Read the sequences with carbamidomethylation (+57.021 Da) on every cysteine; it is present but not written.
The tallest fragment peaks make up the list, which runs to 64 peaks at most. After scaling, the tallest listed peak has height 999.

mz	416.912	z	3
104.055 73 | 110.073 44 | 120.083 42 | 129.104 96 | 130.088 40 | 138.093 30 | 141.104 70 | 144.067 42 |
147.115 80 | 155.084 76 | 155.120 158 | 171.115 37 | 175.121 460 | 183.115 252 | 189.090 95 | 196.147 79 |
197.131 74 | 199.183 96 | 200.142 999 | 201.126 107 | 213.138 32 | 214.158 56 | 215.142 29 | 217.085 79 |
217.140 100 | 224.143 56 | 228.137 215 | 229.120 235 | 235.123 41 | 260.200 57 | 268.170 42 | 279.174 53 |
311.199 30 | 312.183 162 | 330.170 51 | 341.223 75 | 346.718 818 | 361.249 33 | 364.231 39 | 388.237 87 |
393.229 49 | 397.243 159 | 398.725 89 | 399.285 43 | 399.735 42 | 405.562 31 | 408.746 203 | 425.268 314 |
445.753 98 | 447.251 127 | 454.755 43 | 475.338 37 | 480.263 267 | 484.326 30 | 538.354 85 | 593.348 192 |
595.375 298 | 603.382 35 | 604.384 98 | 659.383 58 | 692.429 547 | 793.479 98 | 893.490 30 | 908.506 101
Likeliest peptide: NLIDTPGIIHR (confidence 99%)
Elemental formula: C55H93N17O16
Calculated mass: 1247.6986 Da
Matched intensity: 64%
Backbone bonds with an ion: 9 of 10
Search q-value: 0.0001
Neutral mass: 1247.714 Da
Residues the ladder does not order: N1-L2
Assigned peaks: 110.073 [immonium H]; 155.084 [internal-PG]; 171.115 [internal-GI]; 175.121 [y1]; 189.090 [internal-DT-CO]; 200.142 [a2]; 201.126 [internal-ID-CO]; 213.138 [y3^2+]; 217.085 [internal-DT]; 228.137 [b2]; 229.120 [internal-ID]; 268.170 [internal-PGI]; 312.183 [y2]; 330.170 [internal-IDT]; 341.223 [b3]; 346.718 [y6^2+]; 388.237 [y7-H2O^2+]; 397.243 [y7^2+]; 425.268 [y3]; 445.753 [y8-H2O^2+]; 454.755 [y8^2+]; 538.354 [y4]; 595.375 [y5]; 692.429 [y6]; 793.479 [y7]; 908.506 [y8]

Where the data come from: Experimental condition: material: bacterial cells; medium: meat simulation medium; time: exponential growth phase. Protease used: trypsin. MS/MS on Q Exactive HF-X, fragmentation by HCD.